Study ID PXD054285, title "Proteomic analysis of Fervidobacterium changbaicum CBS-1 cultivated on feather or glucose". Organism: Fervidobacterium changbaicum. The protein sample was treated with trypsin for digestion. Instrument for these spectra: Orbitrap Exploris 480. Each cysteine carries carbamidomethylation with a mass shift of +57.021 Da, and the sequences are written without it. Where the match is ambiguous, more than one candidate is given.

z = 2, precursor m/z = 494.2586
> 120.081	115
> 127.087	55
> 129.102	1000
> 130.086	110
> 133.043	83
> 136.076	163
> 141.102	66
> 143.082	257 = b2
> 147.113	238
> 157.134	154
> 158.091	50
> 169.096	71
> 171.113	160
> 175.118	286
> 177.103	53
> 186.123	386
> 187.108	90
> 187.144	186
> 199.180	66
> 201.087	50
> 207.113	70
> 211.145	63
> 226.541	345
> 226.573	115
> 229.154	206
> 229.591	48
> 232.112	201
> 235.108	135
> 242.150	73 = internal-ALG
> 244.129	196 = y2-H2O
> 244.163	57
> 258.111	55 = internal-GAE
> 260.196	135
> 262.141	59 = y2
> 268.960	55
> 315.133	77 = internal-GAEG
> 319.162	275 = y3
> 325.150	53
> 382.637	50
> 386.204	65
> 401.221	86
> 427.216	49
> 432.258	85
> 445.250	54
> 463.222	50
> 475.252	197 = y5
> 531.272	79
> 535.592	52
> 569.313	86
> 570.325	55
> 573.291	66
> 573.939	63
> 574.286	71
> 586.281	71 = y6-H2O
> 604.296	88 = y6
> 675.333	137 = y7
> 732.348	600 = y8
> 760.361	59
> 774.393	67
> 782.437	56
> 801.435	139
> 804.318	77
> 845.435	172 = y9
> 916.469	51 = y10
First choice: AALGAEGVGKD (prob. 99%)
Calculated mass: 986.5033 Da
Error: -0.6 ppm
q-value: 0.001
Taxon: Fervidobacterium changbaicum
Specificity: one end was not made by the enzyme